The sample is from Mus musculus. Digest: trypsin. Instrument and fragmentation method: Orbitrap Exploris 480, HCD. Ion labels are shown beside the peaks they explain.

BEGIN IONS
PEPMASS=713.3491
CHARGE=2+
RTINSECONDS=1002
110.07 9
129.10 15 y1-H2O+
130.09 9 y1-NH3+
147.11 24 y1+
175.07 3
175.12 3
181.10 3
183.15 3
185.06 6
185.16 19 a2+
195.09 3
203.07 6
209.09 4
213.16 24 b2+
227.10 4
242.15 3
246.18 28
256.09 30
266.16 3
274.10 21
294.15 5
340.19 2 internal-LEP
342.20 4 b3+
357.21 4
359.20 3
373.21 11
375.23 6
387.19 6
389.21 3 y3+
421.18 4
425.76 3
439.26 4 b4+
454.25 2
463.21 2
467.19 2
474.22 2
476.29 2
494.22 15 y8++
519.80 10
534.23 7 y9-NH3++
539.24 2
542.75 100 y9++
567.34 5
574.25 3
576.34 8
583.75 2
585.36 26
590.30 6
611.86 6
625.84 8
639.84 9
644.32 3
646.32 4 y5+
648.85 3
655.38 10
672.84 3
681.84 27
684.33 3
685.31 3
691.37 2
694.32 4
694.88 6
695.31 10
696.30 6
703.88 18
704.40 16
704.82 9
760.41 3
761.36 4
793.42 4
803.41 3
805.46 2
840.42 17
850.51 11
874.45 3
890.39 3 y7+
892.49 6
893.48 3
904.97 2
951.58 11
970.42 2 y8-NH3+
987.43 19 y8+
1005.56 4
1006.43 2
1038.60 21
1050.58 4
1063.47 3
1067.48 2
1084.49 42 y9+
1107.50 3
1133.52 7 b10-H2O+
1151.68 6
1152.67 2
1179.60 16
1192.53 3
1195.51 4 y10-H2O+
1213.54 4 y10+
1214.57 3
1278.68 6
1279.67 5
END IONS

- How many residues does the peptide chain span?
  It has 12 residues.

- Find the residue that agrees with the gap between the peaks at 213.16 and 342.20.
  A difference of 129.04 is observed; it matches glutamate (E), residue mass 129.04.

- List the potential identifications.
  {"VLEPPEDQENQK": "confident, 99%"}
Probably mixed in: DSALSTHKPIEVK (2+), giving b2+ = 203.07, y2+ = 246.18, b3+ = 274.10, y3+ = 375.23, b4+ = 387.19, b5+ = 474.22, y5+ = 585.36, b8+ = 840.42, y7+ = 850.51, y9+ = 1038.60, y10+ = 1151.68, b11+ = 1179.60